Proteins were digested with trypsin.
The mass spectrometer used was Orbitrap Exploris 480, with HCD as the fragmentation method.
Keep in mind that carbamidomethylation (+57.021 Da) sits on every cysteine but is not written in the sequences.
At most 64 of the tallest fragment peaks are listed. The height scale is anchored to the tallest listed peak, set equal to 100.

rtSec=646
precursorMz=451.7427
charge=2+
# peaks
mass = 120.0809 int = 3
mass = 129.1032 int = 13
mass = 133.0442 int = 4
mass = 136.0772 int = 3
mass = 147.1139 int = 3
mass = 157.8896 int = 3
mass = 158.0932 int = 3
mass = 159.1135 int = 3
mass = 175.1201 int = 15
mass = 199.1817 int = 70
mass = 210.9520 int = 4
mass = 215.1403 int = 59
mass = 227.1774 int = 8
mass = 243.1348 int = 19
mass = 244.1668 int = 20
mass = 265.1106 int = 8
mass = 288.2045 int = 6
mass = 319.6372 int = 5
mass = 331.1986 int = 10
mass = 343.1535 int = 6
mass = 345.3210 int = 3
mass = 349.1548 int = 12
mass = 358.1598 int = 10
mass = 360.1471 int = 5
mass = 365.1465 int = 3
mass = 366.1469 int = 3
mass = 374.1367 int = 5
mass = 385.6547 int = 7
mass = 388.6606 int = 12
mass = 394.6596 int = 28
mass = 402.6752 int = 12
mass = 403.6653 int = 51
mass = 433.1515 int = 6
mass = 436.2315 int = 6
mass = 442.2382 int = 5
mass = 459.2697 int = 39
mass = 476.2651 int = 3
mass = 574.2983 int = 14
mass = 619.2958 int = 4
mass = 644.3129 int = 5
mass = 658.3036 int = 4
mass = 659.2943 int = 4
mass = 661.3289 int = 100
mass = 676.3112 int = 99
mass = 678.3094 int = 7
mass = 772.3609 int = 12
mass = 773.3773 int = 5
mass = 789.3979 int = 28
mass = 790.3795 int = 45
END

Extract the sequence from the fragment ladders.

Precursor neutral mass is 901.471 Da (m/z 451.7427, charge state 2+).

y series, reading in from the C-terminus, initial value water plus a proton (19.018):
y1 147.1139: +128.0961 = K
y2 244.1668: +97.0529 = P
y3 331.1986: +87.0318 = S
y5 619.2958: +288.0972 = a gap, perhaps C(+57.02) + Q
y6 676.3112: +57.0154 = G
y7 789.3979: +113.0867 = L/I
Last y ion to MH+: 113.08 = L/I

The steps fix LLG{288.0972}SPK, where a mass stands for residues that they leave open. Any L could be I.

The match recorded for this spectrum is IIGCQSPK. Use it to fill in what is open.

C[Carbamidomethyl]Q weighs 288.089, for the gap of 288.0972.
The peptide's calculated mass is 901.469 Da.

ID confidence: 99%
Assignments: y1-H2O = 129.1032, C(cam) immonium = 133.0442, y1 = 147.1139, a2 = 199.1817, b2 = 227.1774, y2 = 244.1668, y3 = 331.1986, int(GCQS) = 433.1515, y4-NH3 = 442.2382, y5 = 619.2958, y6-H2O = 658.3036, y6-NH3 = 659.2943, y6 = 676.3112, y7 = 789.3979